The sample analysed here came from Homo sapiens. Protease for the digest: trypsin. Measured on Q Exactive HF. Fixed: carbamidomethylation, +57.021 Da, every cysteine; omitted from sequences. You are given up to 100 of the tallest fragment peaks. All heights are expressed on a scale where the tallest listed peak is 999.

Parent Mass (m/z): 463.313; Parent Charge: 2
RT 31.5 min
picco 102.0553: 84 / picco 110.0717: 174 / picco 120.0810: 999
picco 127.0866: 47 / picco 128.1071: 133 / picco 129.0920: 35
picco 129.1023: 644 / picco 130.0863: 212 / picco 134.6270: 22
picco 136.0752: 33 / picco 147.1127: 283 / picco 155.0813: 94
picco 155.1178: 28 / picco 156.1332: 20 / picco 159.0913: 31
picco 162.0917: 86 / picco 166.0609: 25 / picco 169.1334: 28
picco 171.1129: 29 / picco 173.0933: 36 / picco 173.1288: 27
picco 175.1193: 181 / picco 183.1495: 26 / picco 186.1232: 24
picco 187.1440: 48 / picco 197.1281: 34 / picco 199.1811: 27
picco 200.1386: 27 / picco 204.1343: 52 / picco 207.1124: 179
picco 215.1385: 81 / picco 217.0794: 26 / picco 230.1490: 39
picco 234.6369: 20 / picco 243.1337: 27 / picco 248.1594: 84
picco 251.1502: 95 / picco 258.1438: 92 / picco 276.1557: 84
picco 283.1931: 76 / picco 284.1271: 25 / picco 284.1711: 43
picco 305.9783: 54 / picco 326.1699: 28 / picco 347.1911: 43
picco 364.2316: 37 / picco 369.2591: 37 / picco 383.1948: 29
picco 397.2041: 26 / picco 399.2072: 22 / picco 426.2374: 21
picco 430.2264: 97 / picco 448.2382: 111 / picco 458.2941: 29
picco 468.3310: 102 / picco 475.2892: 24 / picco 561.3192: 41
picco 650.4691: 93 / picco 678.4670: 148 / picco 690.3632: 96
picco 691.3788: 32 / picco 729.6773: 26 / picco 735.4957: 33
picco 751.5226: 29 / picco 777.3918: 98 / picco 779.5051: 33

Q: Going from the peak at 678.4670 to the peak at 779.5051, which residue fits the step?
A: Gap: 101.0381 | Match: threonine (T) | Residue mass: 101.0477

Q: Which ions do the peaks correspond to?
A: 129.1023 y1-H2O, 130.0863 y1-NH3, 147.1127 y1, 230.1490 y2-H2O, 248.1594 y2, 283.1931 b5 2+, 369.2591 b3, 458.2941 y4, 468.3310 b4, 650.4691 a6, 678.4670 b6, 779.5051 b7

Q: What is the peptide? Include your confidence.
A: IVRVPLTK
Estimated probability: 0.95
Probably co-isolated: FSELTAEK, 2+, precursor 462.74. Ions: 276.1557 y2, 347.1911 y3, 448.2382 y4, 561.3192 y5, 690.3632 y6, 777.3918 y7